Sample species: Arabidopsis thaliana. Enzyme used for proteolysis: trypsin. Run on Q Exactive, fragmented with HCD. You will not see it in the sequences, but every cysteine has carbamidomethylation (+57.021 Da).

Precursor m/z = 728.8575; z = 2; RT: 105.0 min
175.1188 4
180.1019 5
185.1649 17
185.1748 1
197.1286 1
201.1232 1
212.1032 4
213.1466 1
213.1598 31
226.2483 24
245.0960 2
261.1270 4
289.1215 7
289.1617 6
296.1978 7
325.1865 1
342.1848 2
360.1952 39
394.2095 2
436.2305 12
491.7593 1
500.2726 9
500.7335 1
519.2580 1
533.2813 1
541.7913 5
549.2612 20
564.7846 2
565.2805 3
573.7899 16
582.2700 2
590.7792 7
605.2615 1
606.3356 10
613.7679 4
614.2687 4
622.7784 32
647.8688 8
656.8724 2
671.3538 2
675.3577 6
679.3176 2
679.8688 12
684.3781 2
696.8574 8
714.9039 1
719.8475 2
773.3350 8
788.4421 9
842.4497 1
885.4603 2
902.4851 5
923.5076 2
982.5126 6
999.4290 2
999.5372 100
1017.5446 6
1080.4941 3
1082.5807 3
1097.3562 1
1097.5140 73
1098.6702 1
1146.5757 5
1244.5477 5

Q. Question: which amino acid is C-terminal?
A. Residue: arginine (R).

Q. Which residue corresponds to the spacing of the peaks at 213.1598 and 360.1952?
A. The two peaks differ by 147.0354; this matches methionine (M) with oxidation, residue mass 147.0354.

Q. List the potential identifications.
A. VLM(+15.99)PNLS(+79.97)GIFNR
Reliability: 99%

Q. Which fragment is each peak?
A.
y1	175.12
a2	185.16
internal PN	212.10
b2	213.16
internal M(+15.99)P	245.10
internal LM(+15.99)	261.13
y2	289.16
b3-CH4SO	296.20
internal PNL	325.19
b3-H2O	342.18
b3	360.20
y3	436.23
y9-H3PO4^2	500.27
y8^2	500.73
y9^2	549.26
y10-H3PO4^2	573.79
y10-CH4SO^2	590.78
y5	606.34
y10-H2O^2	613.77
y10-NH3^2	614.27
y10^2	622.78
y6-H3PO4	675.36
y11^2	679.32
prec-H3PO4^2	679.87
b6	684.38
prec-CH4SO^2	696.86
prec-H2O^2	719.85
y6	773.34
y7-H3PO4	788.44
y8-H3PO4	902.49
b9-H3PO4	923.51
y9-H3PO4	999.54
y9-NH3	1080.49
y9	1097.51
y10-H3PO4	1146.58
y10	1244.55

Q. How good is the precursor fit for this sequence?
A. Calculated m/z 728.8545 implies an error of +4.1 ppm.

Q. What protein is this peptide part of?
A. WEB family protein At5g55860 (At5g55860, Q9LVQ4), residues 619 to 630 (shared; other genes: 3).

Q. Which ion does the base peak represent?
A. Identity of m/z 999.5372: y9-H3PO4 - the last 9 residues (PNLSGIFNR), charge 1+ after loss of phosphoric acid.